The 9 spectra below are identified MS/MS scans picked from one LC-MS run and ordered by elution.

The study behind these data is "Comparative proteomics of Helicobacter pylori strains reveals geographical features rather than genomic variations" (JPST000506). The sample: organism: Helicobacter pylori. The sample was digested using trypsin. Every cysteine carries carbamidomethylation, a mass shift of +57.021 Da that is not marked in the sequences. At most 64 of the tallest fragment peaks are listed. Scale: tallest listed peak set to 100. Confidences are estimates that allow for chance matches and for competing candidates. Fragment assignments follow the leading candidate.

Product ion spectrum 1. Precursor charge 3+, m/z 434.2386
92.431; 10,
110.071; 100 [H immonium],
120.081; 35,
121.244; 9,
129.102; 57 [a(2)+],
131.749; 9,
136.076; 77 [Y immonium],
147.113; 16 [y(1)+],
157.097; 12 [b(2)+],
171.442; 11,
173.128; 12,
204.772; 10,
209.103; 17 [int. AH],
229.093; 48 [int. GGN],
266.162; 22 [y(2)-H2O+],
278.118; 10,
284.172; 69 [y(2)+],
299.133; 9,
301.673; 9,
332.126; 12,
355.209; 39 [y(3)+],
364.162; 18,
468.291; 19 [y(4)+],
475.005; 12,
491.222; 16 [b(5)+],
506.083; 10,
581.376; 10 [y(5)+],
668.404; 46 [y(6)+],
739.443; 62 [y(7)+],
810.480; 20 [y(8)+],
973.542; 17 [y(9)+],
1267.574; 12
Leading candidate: VGGNYAASLLAHK (firm, 99%)
Mass error: +0.3 ppm; Intensity explained: 77%; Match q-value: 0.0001; Protein match: Branched-chain-amino-acid aminotransferase (ilvE, O26004); Protein positions: 188-200

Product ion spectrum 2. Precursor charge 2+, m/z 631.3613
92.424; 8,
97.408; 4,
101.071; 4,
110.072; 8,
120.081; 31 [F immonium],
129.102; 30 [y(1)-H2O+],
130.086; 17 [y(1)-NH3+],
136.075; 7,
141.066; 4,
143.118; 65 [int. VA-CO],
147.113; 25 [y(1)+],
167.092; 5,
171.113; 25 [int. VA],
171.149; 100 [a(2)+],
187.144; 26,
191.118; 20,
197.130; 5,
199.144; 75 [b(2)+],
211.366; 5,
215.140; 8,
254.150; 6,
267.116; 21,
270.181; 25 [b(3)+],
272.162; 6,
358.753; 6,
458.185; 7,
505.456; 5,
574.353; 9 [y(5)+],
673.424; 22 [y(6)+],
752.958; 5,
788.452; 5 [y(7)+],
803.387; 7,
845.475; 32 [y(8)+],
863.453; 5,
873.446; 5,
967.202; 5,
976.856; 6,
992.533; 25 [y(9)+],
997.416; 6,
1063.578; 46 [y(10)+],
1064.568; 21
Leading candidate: VVAFGDVGELKK (firm, 99%)
Mass error: +0.2 ppm; Intensity explained: 71%; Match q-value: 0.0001

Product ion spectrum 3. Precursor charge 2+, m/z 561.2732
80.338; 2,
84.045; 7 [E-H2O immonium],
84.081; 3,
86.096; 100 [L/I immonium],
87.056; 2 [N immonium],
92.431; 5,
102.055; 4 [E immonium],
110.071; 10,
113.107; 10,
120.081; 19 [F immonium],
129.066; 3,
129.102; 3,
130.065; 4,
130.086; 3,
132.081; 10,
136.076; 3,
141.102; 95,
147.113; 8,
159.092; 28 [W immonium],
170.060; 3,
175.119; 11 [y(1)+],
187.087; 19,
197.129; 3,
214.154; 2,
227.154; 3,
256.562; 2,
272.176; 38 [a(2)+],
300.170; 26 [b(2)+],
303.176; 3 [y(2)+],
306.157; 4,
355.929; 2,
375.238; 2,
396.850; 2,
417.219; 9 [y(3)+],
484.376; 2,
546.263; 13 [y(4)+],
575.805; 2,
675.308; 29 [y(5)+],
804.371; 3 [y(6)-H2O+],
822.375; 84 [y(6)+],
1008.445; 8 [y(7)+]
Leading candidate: IWFEENQR (firm, 99%)
Mass error: +1.5 ppm; Intensity explained: 65%; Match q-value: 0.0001

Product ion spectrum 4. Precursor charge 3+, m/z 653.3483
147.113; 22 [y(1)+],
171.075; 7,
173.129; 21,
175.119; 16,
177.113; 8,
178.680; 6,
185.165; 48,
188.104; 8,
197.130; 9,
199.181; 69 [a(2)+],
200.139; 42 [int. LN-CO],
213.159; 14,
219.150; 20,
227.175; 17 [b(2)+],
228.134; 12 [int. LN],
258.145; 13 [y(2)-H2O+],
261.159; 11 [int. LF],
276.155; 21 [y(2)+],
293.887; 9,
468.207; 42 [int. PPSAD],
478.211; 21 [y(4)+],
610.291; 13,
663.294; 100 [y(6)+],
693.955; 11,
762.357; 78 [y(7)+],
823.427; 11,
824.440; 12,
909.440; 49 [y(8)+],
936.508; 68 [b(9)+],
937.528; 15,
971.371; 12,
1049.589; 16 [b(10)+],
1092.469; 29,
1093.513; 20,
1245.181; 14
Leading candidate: ILNKPPSADLFVGQSDEK (good, 90%)
Mass error: +3.8 ppm; Intensity explained: 66%; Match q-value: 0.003; Protein match: NH(3)-dependent NAD(+) synthetase (nadE, O25096); Protein positions: 177-194

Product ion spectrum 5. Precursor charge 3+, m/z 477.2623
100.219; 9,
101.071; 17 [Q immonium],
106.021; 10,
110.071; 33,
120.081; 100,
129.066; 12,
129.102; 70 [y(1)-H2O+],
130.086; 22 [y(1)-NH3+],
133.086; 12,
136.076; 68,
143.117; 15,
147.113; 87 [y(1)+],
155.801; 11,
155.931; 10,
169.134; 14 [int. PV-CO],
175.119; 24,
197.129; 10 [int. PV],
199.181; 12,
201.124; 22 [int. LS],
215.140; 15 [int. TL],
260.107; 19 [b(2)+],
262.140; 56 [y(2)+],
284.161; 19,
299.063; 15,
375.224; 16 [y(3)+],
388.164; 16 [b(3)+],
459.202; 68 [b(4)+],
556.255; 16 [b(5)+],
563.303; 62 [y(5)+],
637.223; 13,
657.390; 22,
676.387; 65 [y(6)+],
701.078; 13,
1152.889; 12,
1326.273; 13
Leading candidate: MQQAPVVLSTLDK (firm, 99%)
Mass error: +0.3 ppm; Intensity explained: 58%; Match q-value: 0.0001; Protein match: NADH-quinone oxidoreductase subunit B (nuoB, O25851); Protein positions: 1-13

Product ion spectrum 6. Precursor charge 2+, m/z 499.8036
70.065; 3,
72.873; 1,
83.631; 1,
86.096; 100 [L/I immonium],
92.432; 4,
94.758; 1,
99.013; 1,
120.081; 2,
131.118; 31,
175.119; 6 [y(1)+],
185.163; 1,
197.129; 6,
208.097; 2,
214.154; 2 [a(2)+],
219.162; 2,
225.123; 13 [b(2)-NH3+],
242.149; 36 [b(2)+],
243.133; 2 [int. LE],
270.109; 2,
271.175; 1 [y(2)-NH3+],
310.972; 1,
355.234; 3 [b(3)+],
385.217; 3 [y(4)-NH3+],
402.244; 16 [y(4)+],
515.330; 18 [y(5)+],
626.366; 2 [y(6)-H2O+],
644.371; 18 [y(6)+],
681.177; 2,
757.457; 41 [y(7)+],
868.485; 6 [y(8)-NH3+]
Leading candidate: LQLEIGGLR (firm, 99%)
Mass error: +0.6 ppm; Intensity explained: 81%; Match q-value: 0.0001; Protein match: Putative nickel-responsive regulator (HP_1338, O25896); Protein positions: 123-131

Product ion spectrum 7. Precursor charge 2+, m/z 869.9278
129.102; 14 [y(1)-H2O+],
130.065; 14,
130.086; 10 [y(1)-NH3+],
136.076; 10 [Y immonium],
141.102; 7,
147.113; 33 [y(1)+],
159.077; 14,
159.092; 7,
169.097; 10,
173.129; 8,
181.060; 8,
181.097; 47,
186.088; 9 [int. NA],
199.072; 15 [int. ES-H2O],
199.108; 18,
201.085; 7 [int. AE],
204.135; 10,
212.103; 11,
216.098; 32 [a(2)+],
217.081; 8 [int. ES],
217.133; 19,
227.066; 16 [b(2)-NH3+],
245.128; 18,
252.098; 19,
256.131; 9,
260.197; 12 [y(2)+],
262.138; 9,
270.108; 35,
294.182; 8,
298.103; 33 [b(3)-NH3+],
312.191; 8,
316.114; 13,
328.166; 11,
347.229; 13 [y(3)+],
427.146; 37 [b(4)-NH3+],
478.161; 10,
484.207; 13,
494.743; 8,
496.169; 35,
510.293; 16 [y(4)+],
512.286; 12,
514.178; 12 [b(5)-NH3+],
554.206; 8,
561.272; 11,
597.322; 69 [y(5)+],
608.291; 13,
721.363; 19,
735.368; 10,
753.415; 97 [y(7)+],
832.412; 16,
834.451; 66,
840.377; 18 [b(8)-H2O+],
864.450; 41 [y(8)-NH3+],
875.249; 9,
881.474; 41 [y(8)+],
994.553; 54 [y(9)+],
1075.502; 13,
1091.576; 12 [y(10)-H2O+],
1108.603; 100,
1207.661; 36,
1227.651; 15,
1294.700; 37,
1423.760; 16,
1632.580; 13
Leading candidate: ENAESVDLQGVSYSLK (firm, 99%)
Mass error: -0.6 ppm; Intensity explained: 45%; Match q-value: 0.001

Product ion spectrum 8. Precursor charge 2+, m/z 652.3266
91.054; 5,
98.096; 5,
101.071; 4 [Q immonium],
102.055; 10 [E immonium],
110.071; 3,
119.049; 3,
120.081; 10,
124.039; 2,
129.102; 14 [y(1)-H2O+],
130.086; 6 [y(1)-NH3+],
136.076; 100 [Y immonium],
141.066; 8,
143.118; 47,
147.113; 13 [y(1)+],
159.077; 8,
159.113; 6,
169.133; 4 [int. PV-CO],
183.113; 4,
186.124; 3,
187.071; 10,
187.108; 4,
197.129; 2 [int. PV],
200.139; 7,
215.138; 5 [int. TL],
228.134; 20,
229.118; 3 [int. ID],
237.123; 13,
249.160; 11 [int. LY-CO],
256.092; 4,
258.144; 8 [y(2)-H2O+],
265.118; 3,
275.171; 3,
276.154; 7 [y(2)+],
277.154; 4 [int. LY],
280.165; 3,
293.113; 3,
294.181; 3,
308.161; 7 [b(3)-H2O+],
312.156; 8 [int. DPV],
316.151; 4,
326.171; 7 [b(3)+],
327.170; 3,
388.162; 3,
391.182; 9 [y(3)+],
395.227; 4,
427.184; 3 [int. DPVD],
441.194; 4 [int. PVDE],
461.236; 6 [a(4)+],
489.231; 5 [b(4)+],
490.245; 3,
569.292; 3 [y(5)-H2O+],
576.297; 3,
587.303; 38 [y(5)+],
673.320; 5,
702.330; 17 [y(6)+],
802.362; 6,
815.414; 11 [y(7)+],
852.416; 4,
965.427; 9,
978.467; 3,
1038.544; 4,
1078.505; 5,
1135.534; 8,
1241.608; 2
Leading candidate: (-17.03)-QTLYIDPVDEK (firm, 99%)
Mass error: +3.3 ppm; Intensity explained: 56%; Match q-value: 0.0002; Protein match: Phosphoribosylamine--glycine ligase (purD, O25817); Protein positions: 345-355

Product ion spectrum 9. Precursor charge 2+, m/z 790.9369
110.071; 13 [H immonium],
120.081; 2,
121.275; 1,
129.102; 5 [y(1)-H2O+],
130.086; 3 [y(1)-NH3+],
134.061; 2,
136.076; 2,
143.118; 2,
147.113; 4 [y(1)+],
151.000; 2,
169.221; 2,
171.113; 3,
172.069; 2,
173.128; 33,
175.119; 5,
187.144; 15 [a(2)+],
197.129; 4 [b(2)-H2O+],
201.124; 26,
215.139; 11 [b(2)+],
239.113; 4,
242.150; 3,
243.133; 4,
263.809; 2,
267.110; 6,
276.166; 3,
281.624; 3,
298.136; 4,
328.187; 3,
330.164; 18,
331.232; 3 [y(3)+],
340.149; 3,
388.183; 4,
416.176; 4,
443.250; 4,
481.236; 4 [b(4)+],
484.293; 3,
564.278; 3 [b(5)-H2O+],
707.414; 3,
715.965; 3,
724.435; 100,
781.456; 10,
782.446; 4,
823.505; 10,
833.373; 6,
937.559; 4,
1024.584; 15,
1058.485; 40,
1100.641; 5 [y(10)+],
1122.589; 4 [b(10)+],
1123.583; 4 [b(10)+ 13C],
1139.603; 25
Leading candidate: TIEHTANLLEQALK (good, 90%)
Mass error: +1.4 ppm; Intensity explained: 18%; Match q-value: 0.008
Further peaks fit a co-eluting peptide: SIEIDSNVPPEILR (2+, m/z 791.43): y(1)+ 175.119, b(2)+ 201.124, b(3)+ 330.164, b(4)+ 443.250, y(6)+ 724.435, y(7)+ 823.505, y(9)+ 1024.584, y(10)+ 1139.603